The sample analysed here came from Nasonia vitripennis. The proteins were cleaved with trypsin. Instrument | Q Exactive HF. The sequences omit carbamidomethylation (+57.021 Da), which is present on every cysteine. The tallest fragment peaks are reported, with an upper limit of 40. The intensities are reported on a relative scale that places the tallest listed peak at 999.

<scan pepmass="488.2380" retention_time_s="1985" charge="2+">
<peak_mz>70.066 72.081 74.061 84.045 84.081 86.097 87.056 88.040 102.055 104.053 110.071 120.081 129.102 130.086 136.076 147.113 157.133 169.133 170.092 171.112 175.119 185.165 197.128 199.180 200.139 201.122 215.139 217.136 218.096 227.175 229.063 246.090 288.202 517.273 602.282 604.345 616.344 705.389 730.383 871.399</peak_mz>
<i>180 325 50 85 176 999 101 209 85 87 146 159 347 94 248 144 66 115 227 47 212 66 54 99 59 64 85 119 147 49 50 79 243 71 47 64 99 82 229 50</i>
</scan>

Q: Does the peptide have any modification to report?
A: None.

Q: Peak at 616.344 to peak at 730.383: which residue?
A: The step is 114.039; asparagine (N) has residue mass 114.043 and matches it.

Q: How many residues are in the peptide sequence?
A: Residues: 8.

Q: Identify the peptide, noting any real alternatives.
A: NMNVNDLR, 0.99

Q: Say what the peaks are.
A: y1 at 175.119, y2 at 288.202, y4 at 517.273, y5 at 616.344, y6 at 730.383, b2 at 246.090, b2-NH3 at 229.063, a1 at 87.056, a2 at 218.096, imm(V) at 72.081, imm(L/I) at 86.097, imm(D) at 88.040, imm(M) at 104.053